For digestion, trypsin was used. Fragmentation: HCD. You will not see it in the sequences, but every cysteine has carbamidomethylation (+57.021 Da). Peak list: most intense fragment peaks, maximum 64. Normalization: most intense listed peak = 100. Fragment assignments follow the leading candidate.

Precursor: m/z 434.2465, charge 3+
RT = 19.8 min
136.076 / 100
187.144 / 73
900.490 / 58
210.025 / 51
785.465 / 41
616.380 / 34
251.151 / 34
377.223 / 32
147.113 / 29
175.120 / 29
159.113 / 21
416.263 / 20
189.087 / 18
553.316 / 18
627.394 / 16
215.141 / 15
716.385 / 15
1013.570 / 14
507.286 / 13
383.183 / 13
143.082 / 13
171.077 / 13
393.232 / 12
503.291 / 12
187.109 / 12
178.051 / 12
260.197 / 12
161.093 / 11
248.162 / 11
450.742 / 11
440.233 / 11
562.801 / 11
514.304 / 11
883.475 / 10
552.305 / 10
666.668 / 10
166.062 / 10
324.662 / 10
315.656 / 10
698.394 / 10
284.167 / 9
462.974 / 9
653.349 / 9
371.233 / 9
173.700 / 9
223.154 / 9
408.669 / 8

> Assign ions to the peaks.
y1: 147.113
a2: 159.113
b2: 187.109
y7++: 393.232
y8++: 450.742
y9++: 507.286
y4: 514.304
y5: 627.394
y7: 785.465
y8-NH3: 883.475
y8: 900.490
y9: 1013.570

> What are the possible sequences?
* VSTLDGTLRPNK - firm

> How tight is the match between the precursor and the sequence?
Against the calculated m/z of 434.2455, the error is +2.3 ppm.

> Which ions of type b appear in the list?
b2.

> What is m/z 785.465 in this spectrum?
What appears at m/z 785.465 is y7, namely the last 7 residues (GTLRPNK), charge 1+.